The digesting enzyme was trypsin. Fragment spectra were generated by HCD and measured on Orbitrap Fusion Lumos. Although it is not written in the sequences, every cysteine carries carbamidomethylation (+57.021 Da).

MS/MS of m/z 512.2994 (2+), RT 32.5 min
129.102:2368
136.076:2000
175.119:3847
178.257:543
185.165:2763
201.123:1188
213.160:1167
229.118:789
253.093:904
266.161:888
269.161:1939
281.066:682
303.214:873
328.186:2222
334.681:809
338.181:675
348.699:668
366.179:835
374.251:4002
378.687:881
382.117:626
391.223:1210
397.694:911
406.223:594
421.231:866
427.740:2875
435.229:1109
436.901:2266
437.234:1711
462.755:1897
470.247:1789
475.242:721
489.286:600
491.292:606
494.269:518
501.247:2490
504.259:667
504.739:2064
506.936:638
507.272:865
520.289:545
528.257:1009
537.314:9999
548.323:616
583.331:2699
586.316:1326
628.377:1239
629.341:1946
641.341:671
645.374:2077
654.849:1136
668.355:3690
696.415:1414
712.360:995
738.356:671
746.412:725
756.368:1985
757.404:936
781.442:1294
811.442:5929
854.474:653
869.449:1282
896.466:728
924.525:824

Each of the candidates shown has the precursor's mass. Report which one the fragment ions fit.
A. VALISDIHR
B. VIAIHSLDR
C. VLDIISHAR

Best fit: C
Matched b and y ions: 2 for A, 5 for B and 9 for C.

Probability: 99%
Peak annotations:
* 175.12 = y1
* 470.25 = y4
* 583.33 = y5
* 696.42 = y6
* 811.44 = y7
* 406.22 = y7^2+
* 924.53 = y8
* 213.16 = b2
* 328.19 = b3
* 185.17 = a2
* 338.18 = internal-ISH